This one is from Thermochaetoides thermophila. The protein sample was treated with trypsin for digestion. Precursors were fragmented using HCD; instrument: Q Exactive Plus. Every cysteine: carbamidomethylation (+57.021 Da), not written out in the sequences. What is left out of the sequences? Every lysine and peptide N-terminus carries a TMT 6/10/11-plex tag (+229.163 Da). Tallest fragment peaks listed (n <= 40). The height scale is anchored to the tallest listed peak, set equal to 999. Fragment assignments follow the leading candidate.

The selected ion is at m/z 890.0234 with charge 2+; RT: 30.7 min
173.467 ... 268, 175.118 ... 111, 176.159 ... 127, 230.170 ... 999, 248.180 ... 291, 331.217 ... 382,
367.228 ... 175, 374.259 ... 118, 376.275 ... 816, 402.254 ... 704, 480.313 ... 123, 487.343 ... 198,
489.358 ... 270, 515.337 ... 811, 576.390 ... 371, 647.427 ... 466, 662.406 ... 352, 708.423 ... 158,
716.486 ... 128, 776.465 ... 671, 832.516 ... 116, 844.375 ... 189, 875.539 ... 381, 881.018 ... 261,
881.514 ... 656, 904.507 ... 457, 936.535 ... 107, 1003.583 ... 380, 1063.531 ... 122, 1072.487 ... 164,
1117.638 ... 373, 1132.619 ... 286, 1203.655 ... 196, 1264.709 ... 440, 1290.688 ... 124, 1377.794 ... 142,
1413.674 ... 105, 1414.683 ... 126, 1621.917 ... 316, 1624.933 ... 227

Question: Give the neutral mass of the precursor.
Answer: M = (m/z − 1.00728) × 2 = 1778.032 Da.

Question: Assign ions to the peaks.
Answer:
376.275  y1 +K
489.358  y2 +L
576.390  y3 +S
647.427  y4 +A
875.539  y6 +VE
1117.638  y8 +NQ
1264.709  y9 +F
1377.794  y10 +I
331.217  b1 +T
402.254  b2 +A
515.337  b3 +I
662.406  b4 +F
904.507  b6 +NQ
1003.583  b7 +V
1132.619  b8 +E
1203.655  b9 +A
1290.688  b10 +S
374.259  a2
487.343  a3
881.018  precursor-H2O^2
881.514  precursor-NH3^2
230.170  tag ion

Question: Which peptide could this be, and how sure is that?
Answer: TAIFNQVEASLK
Certainty: high, 99%
Lower-ranked matches: none in contention

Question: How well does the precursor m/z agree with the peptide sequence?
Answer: Since the calculated m/z is 890.0245, the error works out to -1.2 ppm.

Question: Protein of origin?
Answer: Putative aryl-alcohol protein (CTHT_0046570, G0S9N9, Chaetomium thermophilum), residues 139 to 150.

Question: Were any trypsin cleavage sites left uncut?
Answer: No missed cleavages.

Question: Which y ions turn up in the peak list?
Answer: y1, y2, y3, y4, y6, y8, y9 and y10.